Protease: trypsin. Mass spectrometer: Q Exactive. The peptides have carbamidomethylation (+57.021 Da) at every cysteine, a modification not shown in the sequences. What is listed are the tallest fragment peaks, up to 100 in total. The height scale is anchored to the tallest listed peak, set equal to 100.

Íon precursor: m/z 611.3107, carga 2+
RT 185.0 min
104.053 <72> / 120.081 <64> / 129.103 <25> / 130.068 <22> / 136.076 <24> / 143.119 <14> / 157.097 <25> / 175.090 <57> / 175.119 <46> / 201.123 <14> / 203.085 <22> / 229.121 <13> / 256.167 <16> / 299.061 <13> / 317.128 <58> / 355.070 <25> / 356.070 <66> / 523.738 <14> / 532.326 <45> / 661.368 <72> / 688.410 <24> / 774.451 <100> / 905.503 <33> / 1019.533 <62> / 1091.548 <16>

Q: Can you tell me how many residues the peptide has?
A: 10 residues.

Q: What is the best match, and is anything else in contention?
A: MANMLEILMR - 0.99

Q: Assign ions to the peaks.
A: immonium M = 104.053, a_2 = 175.090, y_1 = 175.119, b_2 = 203.085, b_3 = 317.128, y_4 = 532.326, y_5 = 661.368, y_6 = 774.451, y_7 = 905.503, y_8 = 1019.533

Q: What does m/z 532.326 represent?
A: What appears at m/z 532.326 is y_4, namely the last 4 residues (ILMR), charge 1+.

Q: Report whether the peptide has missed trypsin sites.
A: None present.

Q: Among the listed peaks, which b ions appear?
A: b2 and b3.

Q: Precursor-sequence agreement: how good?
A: The computed m/z is 611.3113; the error is therefore -0.9 ppm.